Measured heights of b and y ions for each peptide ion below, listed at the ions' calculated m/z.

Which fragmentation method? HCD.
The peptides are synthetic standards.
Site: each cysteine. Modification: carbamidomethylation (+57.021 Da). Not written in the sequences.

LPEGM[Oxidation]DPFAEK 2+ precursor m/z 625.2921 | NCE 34
Peak: 147.113 / 0.185 = y1
Peak: 211.144 / 0.131 = b2
Peak: 276.155 / 0.128 = y2
Peak: 340.187 / 0.053 = b3
Peak: 347.193 / 0.187 = y3
Peak: 397.208 / 0.010 = b4
Peak: 494.261 / 0.051 = y4
Peak: 544.244 / 0.015 = b5
Peak: 568.750 / 0.824 = y10++
Peak: 591.314 / 1.000 = y5
Peak: 659.271 / 0.111 = b6
Peak: 706.341 / 0.095 = y6
Peak: 756.323 / 0.018 = b7
Peak: 853.376 / 0.037 = y7
Peak: 903.392 / 0.029 = b8
Peak: 910.398 / 0.350 = y8
Peak: 974.429 / 0.018 = b9
Peak: 1039.440 / 0.308 = y9
Peak: 1103.471 / 0.010 = b10
Peak: 1136.493 / 0.104 = y10

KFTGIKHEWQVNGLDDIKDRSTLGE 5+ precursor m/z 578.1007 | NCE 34
Peak: 148.060 / 1.000 = y1
Peak: 205.082 / 0.352 = y2
Peak: 276.171 / 0.090 = b2
Peak: 318.166 / 0.074 = y3
Peak: 376.538 / 0.080 = b9+++
Peak: 419.224 / 0.097 = b10+++
Peak: 434.240 / 0.118 = b4
Peak: 452.247 / 0.036 = b11+++
Peak: 453.238 / 0.108 = y8++
Peak: 471.264 / 0.130 = b8++
Peak: 490.261 / 0.028 = b12+++
Peak: 509.269 / 0.094 = b13+++
Peak: 509.780 / 0.443 = y9++
Peak: 547.324 / 0.088 = b5
Peak: 564.303 / 0.282 = b9++
Peak: 567.293 / 0.124 = y10++
Peak: 624.807 / 0.427 = y11++
Peak: 628.333 / 0.606 = b10++
Peak: 661.343 / 0.044 = b17+++
Peak: 662.347 / 0.182 = y6
Peak: 677.867 / 0.174 = b11++
Peak: 681.349 / 0.138 = y12++
Peak: 692.340 / 0.108 = y18+++
Peak: 709.860 / 0.687 = y13++
Peak: 763.399 / 0.138 = b13++
Peak: 766.881 / 0.712 = y14++
Peak: 777.374 / 0.319 = y7
Peak: 816.415 / 0.165 = y15++
Peak: 818.419 / 0.051 = y21+++
Peak: 905.469 / 0.294 = y8
Peak: 1018.553 / 0.103 = y9
Peak: 1127.600 / 0.051 = b9
Peak: 1133.580 / 0.056 = y10
Peak: 1248.607 / 0.080 = y11

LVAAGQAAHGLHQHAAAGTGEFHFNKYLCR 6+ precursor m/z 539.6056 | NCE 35
Peak: 175.119 / 0.436 = y1
Peak: 213.160 / 0.719 = b2
Peak: 284.197 / 0.079 = b3
Peak: 335.150 / 0.323 = y2
Peak: 427.221 / 0.154 = y6++
Peak: 448.234 / 0.568 = y3
Peak: 500.755 / 0.089 = y7++
Peak: 569.285 / 0.493 = y8++
Peak: 607.315 / 0.055 = b20+++
Peak: 611.297 / 0.636 = y4
Peak: 642.819 / 0.259 = y9++
Peak: 699.352 / 0.101 = b22+++
Peak: 707.340 / 0.080 = y10++
Peak: 731.887 / 0.100 = b15++
Peak: 735.851 / 0.180 = y11++
Peak: 739.392 / 0.341 = y5
Peak: 786.375 / 0.121 = y12++
Peak: 786.383 / 0.121 = y20+++
Peak: 805.391 / 0.062 = y21+++
Peak: 814.886 / 0.240 = y13++
Peak: 850.404 / 0.376 = y14++
Peak: 851.077 / 0.119 = y22+++
Peak: 853.435 / 0.843 = y6
Peak: 885.923 / 0.422 = y15++
Peak: 898.435 / 0.072 = y24+++
Peak: 921.441 / 0.425 = y16++
Peak: 989.971 / 0.174 = y17++
Peak: 1000.503 / 1.000 = y7
Peak: 1137.562 / 0.317 = y8
Peak: 1284.631 / 0.096 = y9

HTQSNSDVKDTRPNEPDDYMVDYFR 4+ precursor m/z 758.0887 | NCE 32
Peak: 175.119 / 0.253 = y1
Peak: 239.114 / 0.346 = b2
Peak: 322.187 / 0.084 = y2
Peak: 350.177 / 0.091 = y5++
Peak: 367.172 / 0.081 = b3
Peak: 485.251 / 0.594 = y3
Peak: 556.752 / 0.076 = b10++
Peak: 568.247 / 0.065 = b5
Peak: 570.599 / 0.088 = b15+++
Peak: 600.278 / 0.602 = y4
Peak: 679.635 / 0.424 = b18+++
Peak: 685.326 / 0.119 = b12++
Peak: 699.346 / 1.000 = y5
Peak: 770.306 / 0.751 = b7
Peak: 830.387 / 0.542 = y6
Peak: 869.375 / 0.144 = b8
Peak: 959.425 / 0.485 = y15++
Peak: 993.450 / 0.349 = y7
Peak: 1016.939 / 0.536 = y16++
Peak: 1018.949 / 0.298 = b18++
Peak: 1080.986 / 0.269 = y17++
Peak: 1100.480 / 0.221 = b19++
Peak: 1108.477 / 0.189 = y8
Peak: 1130.521 / 0.153 = y18++
Peak: 1223.504 / 0.103 = y9
Peak: 1320.557 / 0.136 = y10

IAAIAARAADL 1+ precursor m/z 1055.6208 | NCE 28
Peak: 256.166 / 0.023 = b3
Peak: 369.250 / 0.013 = b4
Peak: 440.287 / 0.021 = b5
Peak: 511.324 / 0.020 = b6
Peak: 616.341 / 0.013 = y6
Peak: 667.425 / 0.088 = b7
Peak: 687.378 / 0.019 = y7
Peak: 738.462 / 0.023 = b8
Peak: 809.499 / 0.030 = b9
Peak: 924.526 / 1.000 = b10
Peak: 942.537 / 0.333 = y10

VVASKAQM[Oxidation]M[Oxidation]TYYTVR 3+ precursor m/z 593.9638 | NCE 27
Peak: 175.119 / 0.010 = y1
Peak: 199.144 / 0.130 = b2
Peak: 270.181 / 0.010 = b3
Peak: 274.187 / 0.004 = y2
Peak: 375.235 / 0.015 = y3
Peak: 416.223 / 0.003 = b8++
Peak: 489.741 / 0.002 = b9++
Peak: 538.298 / 0.036 = y4
Peak: 540.265 / 0.002 = b10++
Peak: 548.744 / 0.006 = y8++
Peak: 556.345 / 0.002 = b6
Peak: 612.773 / 0.005 = y9++
Peak: 648.292 / 0.007 = y10++
Peak: 684.404 / 0.002 = b7
Peak: 701.362 / 0.021 = y5
Peak: 712.339 / 0.035 = y11++
Peak: 755.855 / 0.112 = y12++
Peak: 791.374 / 1.000 = y13++
Peak: 802.409 / 0.019 = y6
Peak: 840.908 / 0.151 = y14++
Peak: 949.445 / 0.009 = y7
Peak: 1096.480 / 0.011 = y8
Peak: 1224.539 / 0.013 = y9
Peak: 1295.576 / 0.020 = y10

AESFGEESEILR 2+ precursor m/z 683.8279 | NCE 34
Peak: 175.119 / 1.000 = y1
Peak: 201.087 / 0.556 = b2
Peak: 288.119 / 0.262 = b3
Peak: 288.203 / 0.179 = y2
Peak: 401.287 / 0.082 = y3
Peak: 540.272 / 0.077 = y9++
Peak: 617.362 / 0.275 = y5
Peak: 746.404 / 0.330 = y6
Peak: 875.447 / 0.230 = y7
Peak: 932.468 / 0.997 = y8
Peak: 1079.537 / 0.232 = y9
Peak: 1166.569 / 0.379 = y10

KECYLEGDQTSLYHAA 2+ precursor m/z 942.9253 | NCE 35
Peak: 258.145 / 0.090 = b2
Peak: 298.151 / 1.000 = y3
Peak: 418.175 / 0.140 = b3
Peak: 461.214 / 0.257 = y4
Peak: 498.211 / 0.033 = b8++
Peak: 562.240 / 0.034 = b9++
Peak: 574.298 / 0.091 = y5
Peak: 581.239 / 0.127 = b4
Peak: 612.764 / 0.050 = b10++
Peak: 661.330 / 0.095 = y6
Peak: 694.323 / 0.212 = b5
Peak: 762.378 / 0.062 = y7
Peak: 823.365 / 0.171 = b6
Peak: 862.883 / 0.036 = b14++
Peak: 880.387 / 0.048 = b7
Peak: 890.437 / 0.036 = y8
Peak: 995.414 / 0.148 = b8
Peak: 1062.485 / 0.137 = y10
Peak: 1123.472 / 0.056 = b9
Peak: 1191.528 / 0.114 = y11
Peak: 1304.612 / 0.043 = y12
Peak: 1311.552 / 0.047 = b11
Peak: 1424.636 / 0.046 = b12
Peak: 1587.700 / 0.039 = b13

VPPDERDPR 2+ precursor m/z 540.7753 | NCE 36
Peak: 175.119 / 0.121 = y1
Peak: 197.128 / 0.018 = b2
Peak: 272.172 / 1.000 = y2
Peak: 336.675 / 0.005 = y5++
Peak: 491.241 / 0.013 = y8++
Peak: 694.352 / 0.031 = b6
Peak: 809.379 / 0.579 = b7
Peak: 884.422 / 0.014 = y7

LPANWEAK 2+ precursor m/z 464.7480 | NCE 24
Peak: 147.113 / 0.021 = y1
Peak: 211.144 / 0.042 = b2
Peak: 218.150 / 0.063 = y2
Peak: 282.181 / 0.007 = b3
Peak: 347.193 / 0.006 = y3
Peak: 359.680 / 0.002 = y6++
Peak: 396.224 / 0.004 = b4
Peak: 408.206 / 1.000 = y7++
Peak: 533.272 / 0.016 = y4
Peak: 582.303 / 0.001 = b5
Peak: 647.315 / 0.055 = y5
Peak: 711.346 / 0.026 = b6
Peak: 718.352 / 0.199 = y6
Peak: 782.383 / 0.006 = b7
Peak: 815.405 / 0.249 = y7

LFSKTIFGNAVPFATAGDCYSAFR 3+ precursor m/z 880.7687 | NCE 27
Peak: 175.119 / 0.173 = y1
Peak: 261.160 / 0.124 = b2
Peak: 322.187 / 0.087 = y2
Peak: 480.257 / 0.109 = y4
Peak: 504.779 / 0.146 = b9++
Peak: 540.298 / 0.340 = b10++
Peak: 574.245 / 0.064 = y10++
Peak: 609.764 / 0.056 = y11++
Peak: 643.320 / 0.088 = y5
Peak: 683.298 / 0.046 = y12++
Peak: 731.825 / 0.972 = y13++
Peak: 803.350 / 0.189 = y6
Peak: 833.454 / 0.052 = b16++
Peak: 837.487 / 0.110 = b7
Peak: 894.508 / 0.068 = b8
Peak: 975.399 / 0.592 = y8
Peak: 1046.436 / 0.319 = y9
Peak: 1079.588 / 0.326 = b10
Peak: 1147.484 / 0.361 = y10
Peak: 1178.657 / 0.531 = b11
Peak: 1218.521 / 0.236 = y11
Peak: 1365.589 / 0.087 = y12
Peak: 1462.642 / 1.000 = y13

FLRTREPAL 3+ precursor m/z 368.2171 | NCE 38
Peak: 132.102 / 0.892 = y1
Peak: 203.139 / 0.053 = y2
Peak: 261.160 / 0.137 = b2
Peak: 337.708 / 1.000 = b5++
Peak: 402.230 / 0.669 = b6++
Peak: 417.261 / 0.057 = b3
Peak: 421.746 / 0.125 = y7++
Peak: 450.756 / 0.827 = b7++
Peak: 478.288 / 0.120 = y8++
Peak: 486.275 / 0.061 = b8++
Peak: 518.309 / 0.077 = b4
Peak: 674.410 / 0.054 = b5
Peak: 900.505 / 0.131 = b7